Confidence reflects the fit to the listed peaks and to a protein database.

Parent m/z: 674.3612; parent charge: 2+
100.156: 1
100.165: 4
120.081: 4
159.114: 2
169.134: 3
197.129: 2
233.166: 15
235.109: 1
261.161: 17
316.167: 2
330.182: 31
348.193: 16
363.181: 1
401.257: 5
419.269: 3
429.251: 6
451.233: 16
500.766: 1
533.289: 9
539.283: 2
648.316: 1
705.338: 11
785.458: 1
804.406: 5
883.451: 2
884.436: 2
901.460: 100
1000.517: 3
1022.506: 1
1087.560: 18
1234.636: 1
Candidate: IFSVPVGDAVMGR
ID confidence: almost certain
Mods: none
Formula: C60H98N16O17S
Theoretical neutral mass: 1346.7017 Da
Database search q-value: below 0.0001
Protein match: ATP synthase subunit alpha (atpA, Q72E02)
Position in protein: 94-106
Taxon: Nitratidesulfovibrio vulgaris
Observed mass: 1346.708 Da
Order not fixed by the main ion series: A9-V10, M11-R13
Peak labels: 363.181 y3 | 533.289 y5 | 648.316 y6 | 705.338 y7 | 804.406 y8 | 901.460 y9 | 451.233 y9(2+) | 500.766 y10(2+) | 1087.560 y11 | 1234.636 y12 | 261.161 b2 | 348.193 b3 | 883.451 y9-18 | 884.436 y9-17 | 330.182 b3-18 | 429.251 b4-18 | 233.166 a2 | 169.134 internal VP-28 | 197.129 internal VP | 235.109 internal FS | 539.283 internal PVGDAV | 120.081 immonium F

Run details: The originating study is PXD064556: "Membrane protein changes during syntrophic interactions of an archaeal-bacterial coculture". The study covers Nitratidesulfovibrio vulgaris str. Hildenborough and Methanococcus maripaludis S2. Recorded for this sample: material: whole cells; medium: CCMA medium, anaerobic, 37 °C; time: stationary phase. The protein sample was treated with trypsin for digestion. The spectra come from Orbitrap Exploris 480, and fragmentation was by HCD.